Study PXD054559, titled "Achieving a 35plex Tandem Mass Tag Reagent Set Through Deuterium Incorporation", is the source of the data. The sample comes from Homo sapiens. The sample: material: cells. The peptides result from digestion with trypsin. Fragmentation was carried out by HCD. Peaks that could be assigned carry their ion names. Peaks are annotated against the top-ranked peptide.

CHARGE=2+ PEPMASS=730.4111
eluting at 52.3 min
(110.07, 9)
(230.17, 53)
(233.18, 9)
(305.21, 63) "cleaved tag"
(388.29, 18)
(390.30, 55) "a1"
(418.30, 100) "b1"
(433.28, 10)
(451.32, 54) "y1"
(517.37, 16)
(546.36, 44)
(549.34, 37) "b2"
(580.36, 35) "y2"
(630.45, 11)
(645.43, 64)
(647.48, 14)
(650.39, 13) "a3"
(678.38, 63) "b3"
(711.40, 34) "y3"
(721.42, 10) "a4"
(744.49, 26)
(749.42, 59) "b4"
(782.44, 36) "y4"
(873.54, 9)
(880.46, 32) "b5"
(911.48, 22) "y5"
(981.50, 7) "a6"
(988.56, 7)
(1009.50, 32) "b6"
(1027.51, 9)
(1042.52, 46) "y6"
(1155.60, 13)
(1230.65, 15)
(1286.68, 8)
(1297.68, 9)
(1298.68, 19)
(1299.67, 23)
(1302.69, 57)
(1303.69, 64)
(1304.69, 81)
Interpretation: [TMTpro]-IMEAMEK[TMTpro] - near certain
Mods: a TMTpro tag on the N-terminus and a TMTpro tag on K7 | Mass error: +0.3 ppm | From protein: Peptidyl-prolyl cis-trans isomerase NIMA-interacting 4 (PIN4, Q9Y237) | Position in protein: 51-57 | Order not shown by the fragments: none